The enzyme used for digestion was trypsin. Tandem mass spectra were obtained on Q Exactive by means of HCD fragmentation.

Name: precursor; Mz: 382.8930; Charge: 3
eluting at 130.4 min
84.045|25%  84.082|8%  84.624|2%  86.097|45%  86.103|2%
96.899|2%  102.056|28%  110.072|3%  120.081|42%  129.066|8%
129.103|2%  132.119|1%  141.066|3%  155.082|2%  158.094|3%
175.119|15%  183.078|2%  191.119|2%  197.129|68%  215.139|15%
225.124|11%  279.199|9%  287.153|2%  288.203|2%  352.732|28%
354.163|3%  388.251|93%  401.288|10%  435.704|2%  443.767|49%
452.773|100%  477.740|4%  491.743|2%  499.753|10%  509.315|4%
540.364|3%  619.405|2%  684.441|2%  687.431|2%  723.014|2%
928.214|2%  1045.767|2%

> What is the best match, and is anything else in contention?
ELEAFRLLR (confident, 99%)

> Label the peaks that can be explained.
[(84.045, "imm. E-H2O"), (86.097, "imm. L/I"), (102.056, "a1"), (120.081, "imm. F"), (158.094, "y1-NH3"), (175.119, "y1"), (215.139, "a2"), (225.124, "b2-H2O"), (279.199, "y4^2"), (288.203, "y2"), (352.732, "y5^2"), (354.163, "b3-H2O"), (388.251, "y6^2"), (401.288, "y3"), (443.767, "y7-H2O^2"), (452.773, "y7^2"), (509.315, "y8^2"), (540.364, "y4-NH3"), (687.431, "y5-NH3")]

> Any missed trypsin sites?
Yes, 1; the enzyme did not cut after R6.

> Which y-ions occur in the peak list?
y1, y2, y3, y4, y5, y6, y7 and y8.

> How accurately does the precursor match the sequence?
The theoretical m/z is 382.8925, which gives an error of +1.3 ppm.